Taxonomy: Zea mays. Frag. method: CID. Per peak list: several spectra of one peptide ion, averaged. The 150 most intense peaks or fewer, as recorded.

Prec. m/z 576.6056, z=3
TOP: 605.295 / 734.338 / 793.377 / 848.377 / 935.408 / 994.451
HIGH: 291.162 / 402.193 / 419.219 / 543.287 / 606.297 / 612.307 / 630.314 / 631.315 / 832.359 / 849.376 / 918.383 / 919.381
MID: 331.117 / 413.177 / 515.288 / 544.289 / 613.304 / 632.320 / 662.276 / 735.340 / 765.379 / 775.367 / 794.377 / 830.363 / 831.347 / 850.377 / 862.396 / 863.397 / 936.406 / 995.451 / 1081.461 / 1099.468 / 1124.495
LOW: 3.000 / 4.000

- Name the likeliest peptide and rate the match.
  KDWISYSNEWQSGK
ID confidence: near certain

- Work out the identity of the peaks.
  605.295 -> y5, 734.338 -> y6, 935.408 -> y8, 793.377 -> b6, 848.377 -> y7, 994.451 -> b8, 612.307 -> b5-H2O, 630.314 -> b5, 543.287 -> b4, 606.297 -> y5 isotope, 419.219 -> y4, 291.162 -> y3, 918.383 -> y8-NH3, 402.193 -> y4-NH3, 849.376 -> y7 isotope, 631.315 -> b5 isotope, 919.381 -> y8-NH3 isotope, 794.377 -> b6 isotope, 862.396 -> b7-H2O, 632.320 -> b5 2nd isotope, 613.304 -> b5-H2O isotope, 413.177 -> b3-NH3, 735.340 -> y6 isotope, 831.347 -> y7-NH3, 515.288 -> a4, 765.379 -> a6, 936.406 -> y8 isotope, 850.377 -> y7 2nd isotope, 775.367 -> b6-H2O, 830.363 -> y7-H2O, 544.289 -> b4 isotope, 863.397 -> b7-H2O isotope, 995.451 -> b8 isotope, 331.117 -> internal SNE